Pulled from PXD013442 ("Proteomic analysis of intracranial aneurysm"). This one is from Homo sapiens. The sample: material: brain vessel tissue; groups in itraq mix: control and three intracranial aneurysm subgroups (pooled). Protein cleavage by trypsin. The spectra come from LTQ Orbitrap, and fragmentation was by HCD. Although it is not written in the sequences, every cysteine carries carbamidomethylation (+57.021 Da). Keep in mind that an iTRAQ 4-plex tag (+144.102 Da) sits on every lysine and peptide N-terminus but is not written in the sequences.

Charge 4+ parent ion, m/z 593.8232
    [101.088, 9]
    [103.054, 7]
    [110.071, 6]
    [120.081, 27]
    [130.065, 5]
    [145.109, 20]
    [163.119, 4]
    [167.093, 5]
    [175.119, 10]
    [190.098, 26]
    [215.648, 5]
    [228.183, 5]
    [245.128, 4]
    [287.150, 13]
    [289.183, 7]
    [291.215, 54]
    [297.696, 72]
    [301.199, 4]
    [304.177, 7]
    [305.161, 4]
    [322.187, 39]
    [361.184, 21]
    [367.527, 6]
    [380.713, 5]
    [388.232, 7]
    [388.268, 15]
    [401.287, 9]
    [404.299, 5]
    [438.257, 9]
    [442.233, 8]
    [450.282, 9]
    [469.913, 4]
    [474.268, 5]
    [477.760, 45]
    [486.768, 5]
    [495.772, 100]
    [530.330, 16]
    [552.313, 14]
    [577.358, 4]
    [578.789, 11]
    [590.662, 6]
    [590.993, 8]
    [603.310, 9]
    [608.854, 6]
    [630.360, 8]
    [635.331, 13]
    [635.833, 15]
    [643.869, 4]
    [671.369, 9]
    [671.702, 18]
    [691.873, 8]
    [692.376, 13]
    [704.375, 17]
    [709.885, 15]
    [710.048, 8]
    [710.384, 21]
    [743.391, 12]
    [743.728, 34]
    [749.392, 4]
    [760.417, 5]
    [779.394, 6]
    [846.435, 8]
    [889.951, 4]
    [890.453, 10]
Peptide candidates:
1. TDLEKDIISDTSGDFRK, 0.99
PTMs: only the fixed ones
Theoretical neutral mass: 2371.2596 Da
Explained intensity: 64%
Backbone bonds with an ion: 10 of 16
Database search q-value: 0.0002
Measured neutral mass: 2371.264 Da
Stretches of unproven order: T1-D2, S9-D10, T11-D14, F15-R16
Fragment matches: imm. F (120.081), tag ion (145.109), y2-17^2 (215.648), y3-17^2 (289.183), y1 (291.215), y3^2 (297.696), internal-FR (304.177), b2 (361.184), internal-KD (388.232), b5^2 (438.257), b3 (474.268), y7^2 (477.760), b6-18^2 (486.768), b6^2 (495.772), b7^2 (552.313), y3-17 (577.358), y9^2 (578.789), y13^3 (590.662), y13^3 iso1 (590.993), b4 (603.310), b8^2 (608.854), internal-DLEK (630.360), y10^2 (635.331), y10^2 iso1 (635.833), y15^3 (671.369), y15^3 iso1 (671.702), y11^2 (691.873), y11^2 iso1 (692.376), b10^2 (709.885), b10^2 iso1 (710.384), y12^2 (749.392), b14^2 (889.951)